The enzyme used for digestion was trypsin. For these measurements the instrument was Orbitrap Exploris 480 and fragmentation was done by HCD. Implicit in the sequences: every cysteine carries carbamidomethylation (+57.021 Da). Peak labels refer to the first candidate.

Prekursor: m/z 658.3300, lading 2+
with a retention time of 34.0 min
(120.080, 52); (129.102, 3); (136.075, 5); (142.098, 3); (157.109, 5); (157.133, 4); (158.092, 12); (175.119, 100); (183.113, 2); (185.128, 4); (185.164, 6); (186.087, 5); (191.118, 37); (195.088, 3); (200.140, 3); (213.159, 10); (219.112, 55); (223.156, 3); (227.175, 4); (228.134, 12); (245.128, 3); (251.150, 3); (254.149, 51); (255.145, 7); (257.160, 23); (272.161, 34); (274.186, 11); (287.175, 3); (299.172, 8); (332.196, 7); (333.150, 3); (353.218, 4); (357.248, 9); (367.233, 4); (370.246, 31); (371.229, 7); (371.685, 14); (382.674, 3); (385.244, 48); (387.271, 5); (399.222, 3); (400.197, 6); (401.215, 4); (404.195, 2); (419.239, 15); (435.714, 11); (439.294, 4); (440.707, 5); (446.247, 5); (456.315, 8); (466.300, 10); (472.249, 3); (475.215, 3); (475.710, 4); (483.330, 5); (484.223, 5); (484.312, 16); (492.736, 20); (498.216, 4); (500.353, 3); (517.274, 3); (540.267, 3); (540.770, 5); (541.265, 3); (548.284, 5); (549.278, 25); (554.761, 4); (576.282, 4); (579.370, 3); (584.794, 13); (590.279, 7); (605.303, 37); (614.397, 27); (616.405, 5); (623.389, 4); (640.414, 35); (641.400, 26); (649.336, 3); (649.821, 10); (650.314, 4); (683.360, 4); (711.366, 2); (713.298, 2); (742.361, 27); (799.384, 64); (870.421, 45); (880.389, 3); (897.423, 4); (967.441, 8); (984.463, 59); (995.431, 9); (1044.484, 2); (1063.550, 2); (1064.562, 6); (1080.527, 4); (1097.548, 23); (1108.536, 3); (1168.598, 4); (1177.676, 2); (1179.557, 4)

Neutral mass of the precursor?
With 1.00728 as the proton mass, (m/z − 1.00728) × 2 = 1314.645 Da.

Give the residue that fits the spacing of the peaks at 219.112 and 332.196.
The difference is 113.084, which corresponds to leucine or isoleucine (L/I), residue mass 113.084.

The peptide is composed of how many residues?
A total of 12 residues.

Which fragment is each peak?
175.119,y1 +R
419.239,y3 +FP
548.284,y4 +E
605.303,y5 +G
742.361,y6 +H
371.685,y6++
799.384,y7 +G
400.197,y7++
870.421,y8 +A
435.714,y8++
984.463,y9 +N
492.736,y9++
1097.548,y10 +L
549.278,y10++
584.794,y11++ +A
219.112,b2 +FA
332.196,b3 +L
517.274,b5 +NA
897.423,b9
1044.484,b10 +F
157.109,y1-H2O
158.092,y1-NH3
255.145,y2-NH3
967.441,y9-NH3
484.223,y9-NH3++
1080.527,y10-NH3
540.267,y10-H2O++
576.282,y11-NH3++
880.389,b9-NH3
191.118,a2
649.821,prec-NH3++
157.133,internal AL-CO
185.128,internal AL
186.087,internal NA
195.088,internal GH
200.140,internal LN-CO
228.134,internal LN
245.128,internal FP
299.172,internal ALN
120.080,imm. F

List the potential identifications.
FALNAGHGEFPR - 99%

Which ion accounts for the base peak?
m/z 175.119 is due to y1, that is, the last residue (R), charge 1+.

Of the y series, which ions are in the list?
y1, y3, y4, y5, y6, y7, y8, y9, y10 and y11.

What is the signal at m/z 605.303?
Peak at m/z 605.303, assigned y5: the last 5 residues (GEFPR), charge 1+.